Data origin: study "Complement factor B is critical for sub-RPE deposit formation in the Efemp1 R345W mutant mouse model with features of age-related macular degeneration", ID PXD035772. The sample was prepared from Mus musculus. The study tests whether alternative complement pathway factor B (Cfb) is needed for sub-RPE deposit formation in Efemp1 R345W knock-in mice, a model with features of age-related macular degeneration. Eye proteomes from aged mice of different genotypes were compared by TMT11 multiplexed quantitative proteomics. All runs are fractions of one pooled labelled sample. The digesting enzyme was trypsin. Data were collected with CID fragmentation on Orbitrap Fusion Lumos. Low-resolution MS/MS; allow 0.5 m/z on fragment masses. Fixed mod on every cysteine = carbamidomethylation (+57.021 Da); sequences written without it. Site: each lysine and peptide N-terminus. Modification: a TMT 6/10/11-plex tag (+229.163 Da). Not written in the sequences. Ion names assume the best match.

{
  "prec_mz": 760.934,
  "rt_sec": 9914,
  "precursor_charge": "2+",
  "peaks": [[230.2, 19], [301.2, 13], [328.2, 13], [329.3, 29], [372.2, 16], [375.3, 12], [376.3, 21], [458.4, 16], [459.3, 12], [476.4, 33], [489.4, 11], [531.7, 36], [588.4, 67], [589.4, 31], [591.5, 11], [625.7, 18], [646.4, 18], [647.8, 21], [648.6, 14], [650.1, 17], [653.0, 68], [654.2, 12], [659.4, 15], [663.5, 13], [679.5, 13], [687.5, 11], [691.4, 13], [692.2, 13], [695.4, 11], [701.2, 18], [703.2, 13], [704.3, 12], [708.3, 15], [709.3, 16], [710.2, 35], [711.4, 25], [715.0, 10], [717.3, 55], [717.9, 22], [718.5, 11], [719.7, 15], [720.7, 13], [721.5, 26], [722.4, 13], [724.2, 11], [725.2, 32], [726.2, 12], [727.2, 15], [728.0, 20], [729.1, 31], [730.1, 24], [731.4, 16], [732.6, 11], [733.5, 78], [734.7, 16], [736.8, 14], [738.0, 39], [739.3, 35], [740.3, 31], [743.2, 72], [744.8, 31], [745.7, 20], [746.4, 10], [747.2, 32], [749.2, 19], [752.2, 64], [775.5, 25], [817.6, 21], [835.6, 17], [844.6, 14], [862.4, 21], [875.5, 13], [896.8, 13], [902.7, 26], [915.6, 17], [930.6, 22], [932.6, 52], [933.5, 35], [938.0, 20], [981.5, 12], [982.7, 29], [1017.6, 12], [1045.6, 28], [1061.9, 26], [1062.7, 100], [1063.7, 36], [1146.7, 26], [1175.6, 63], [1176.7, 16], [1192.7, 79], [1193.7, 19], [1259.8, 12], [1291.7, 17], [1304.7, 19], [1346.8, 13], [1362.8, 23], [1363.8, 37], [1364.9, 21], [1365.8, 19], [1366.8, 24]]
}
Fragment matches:
ion	m/z
y_3	375.3
y_5	591.5
y_8	875.5
y_9	932.6
y_10	1045.6
y_11	1192.7
b_1	329.3
b_2	476.4
b_4	646.4
b_6	817.6
b_7	930.6
b_8	1017.6
b_9	1146.7
b_10	1259.8
b_11	1346.8
b_2-H2O	458.4
a_1	301.2
p-H2O++	752.2
y_9 isotope	933.5
y_11 isotope	1193.7
Likeliest peptide: VFLGNGISELSR (very strong)
Modifications: only the fixed ones | Theoretical neutral mass: 1519.8561 Da | Bonds covered: 10 of 11 | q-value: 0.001 | Neutral mass: 1519.853 Da